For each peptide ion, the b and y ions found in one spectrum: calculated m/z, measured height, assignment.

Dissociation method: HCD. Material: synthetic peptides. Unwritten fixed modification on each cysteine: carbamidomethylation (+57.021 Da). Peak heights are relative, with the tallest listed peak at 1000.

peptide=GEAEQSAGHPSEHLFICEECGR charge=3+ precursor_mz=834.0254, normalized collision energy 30
187.071,530 "b2"
258.108,480 "b3"
387.151,170 "b4"
392.171,120 "y3"
515.210,40 "b5"
521.214,150 "y4"
650.256,240 "y5"
659.276,320 "b13^2+"
660.795,160 "y10^2+"
715.818,290 "b14^2+"
789.353,230 "b15^2+"
810.287,800 "y6"
817.359,1000 "y13^2+"
845.895,60 "b16^2+"
867.359,170 "b9"
885.888,120 "y14^2+"
914.399,410 "y15^2+"
923.371,650 "y7"
949.917,370 "y16^2+"
993.433,910 "y17^2+"
1057.463,280 "y18^2+"
1070.439,990 "y8"
1121.984,140 "y19^2+"
1157.502,150 "y20^2+"
1180.487,60 "b12"
1183.523,290 "y9"
1320.582,80 "y10"
1633.710,190 "y13"

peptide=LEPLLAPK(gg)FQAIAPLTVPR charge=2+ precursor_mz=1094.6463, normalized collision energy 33
175.119,20 "y1"
243.134,100 "b2"
272.172,140 "y2"
340.187,110 "b3"
371.240,30 "y3"
453.271,140 "b4"
566.355,110 "b5"
637.392,120 "b6"
682.425,240 "y6"
753.462,230 "y7"
776.454,660 "y13^2+"
811.972,160 "y14^2+"
866.546,80 "y8"
937.583,130 "y9"
973.583,170 "y17^2+"
1065.641,190 "y10"
1212.710,280 "y11"
1454.848,70 "y12"
1551.901,1000 "y13"
1622.938,340 "y14"
1736.022,50 "y15"

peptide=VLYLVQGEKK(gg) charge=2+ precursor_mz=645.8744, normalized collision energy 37
213.160,1000 "b2"
376.223,630 "b3"
389.251,830 "y2"
489.307,70 "b4"
518.293,110 "y3"
575.315,700 "y4"
703.373,330 "y5"
802.442,790 "y6"
915.526,480 "y7"
1078.589,470 "y8"

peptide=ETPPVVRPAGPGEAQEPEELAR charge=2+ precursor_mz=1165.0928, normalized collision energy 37
175.119,610 "y1"
231.098,50 "b2"
246.156,70 "y2"
328.150,40 "b3"
359.240,330 "y3"
425.203,40 "b4"
488.283,320 "y4"
623.340,40 "b6"
714.378,1000 "y6"
775.876,80 "y15^2+"
779.441,210 "b7"
843.421,70 "y7"
853.926,50 "y16^2+"
903.461,40 "y17^2+"
971.479,60 "y8"
1004.552,40 "b10"
1042.516,430 "y9"
1050.048,310 "y20^2+"
1100.572,310 "y21^2+"
1158.627,30 "b12"
1287.669,130 "b13"
1325.633,130 "y12"
1358.706,80 "b14"
1382.655,110 "y13"
1453.692,50 "y14"
1486.765,100 "b15"
1550.745,580 "y15"
1615.807,220 "b16"
1841.903,50 "b18"

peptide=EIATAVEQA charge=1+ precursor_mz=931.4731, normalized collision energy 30
218.114,740 "y2"
243.134,360 "b2"
314.171,560 "b3"
347.156,320 "y3"
415.219,420 "b4"
446.225,200 "y4"
486.256,1000 "b5"
585.324,520 "b6"
618.309,180 "y6"
714.367,260 "b7"

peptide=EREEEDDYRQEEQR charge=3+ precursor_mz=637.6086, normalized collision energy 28
175.119,20 "y1"
286.151,20 "b2"
303.178,120 "y2"
432.220,20 "y3"
504.746,1000 "y7^2+"
544.236,10 "b4"
562.260,120 "y8^2+"
611.752,20 "b9^2+"
619.773,30 "y9^2+"
673.279,20 "b5"
684.295,20 "y10^2+"
689.321,20 "y5"
740.303,30 "b11^2+"
748.816,20 "y11^2+"
788.306,60 "b6"
804.824,160 "b12^2+"
813.337,40 "y12^2+"
868.853,30 "b13^2+"
903.333,400 "b7"

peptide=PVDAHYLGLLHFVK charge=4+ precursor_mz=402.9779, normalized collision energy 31
147.113,950 "y1"
197.128,310 "b2"
215.136,40 "y5^3+"
246.181,420 "y2"
260.629,530 "b5^2+"
265.658,620 "y4^2+"
312.155,650 "b3"
322.200,190 "y5^2+"
342.161,420 "b6^2+"
378.742,40 "y6^2+"
383.193,470 "b4"
393.250,1000 "y3"
398.703,150 "b7^2+"
406.221,160 "b11^3+"
407.253,380 "y7^2+"
409.573,280 "y10^3+"
427.214,660 "b8^2+"
433.252,150 "y11^3+"
463.795,280 "y8^2+"
471.594,290 "y12^3+"
483.756,170 "b9^2+"
504.617,220 "y13^3+"
520.251,900 "b5"
530.309,970 "y4"
545.326,110 "y9^2+"
608.827,50 "b11^2+"
613.856,290 "y10^2+"
643.393,480 "y5"
683.315,200 "b6"
706.888,230 "y12^2+"
756.477,50 "y6"
813.498,750 "y7"
853.420,520 "b8"
926.582,210 "y8"
966.504,430 "b9"
1079.588,120 "b10"
1089.646,120 "y9"

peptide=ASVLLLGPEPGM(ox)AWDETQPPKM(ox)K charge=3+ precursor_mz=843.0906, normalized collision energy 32
147.113,30 "y1"
159.076,30 "b2"
258.145,230 "b3"
294.148,110 "y2"
371.229,440 "b4"
484.313,250 "b5"
519.296,80 "y4"
597.397,30 "b6"
616.349,1000 "y5"
654.419,20 "b7"
747.342,20 "y12^2+"
824.379,940 "y14^2+"
845.455,50 "y7"
937.427,310 "y16^2+"
965.937,460 "y17^2+"
974.498,120 "y8"
1022.479,230 "y18^2+"
1079.021,70 "y19^2+"
1089.525,100 "y9"
1135.563,40 "y20^2+"
1275.604,80 "y10"
1346.641,60 "y11"
1647.750,60 "y14"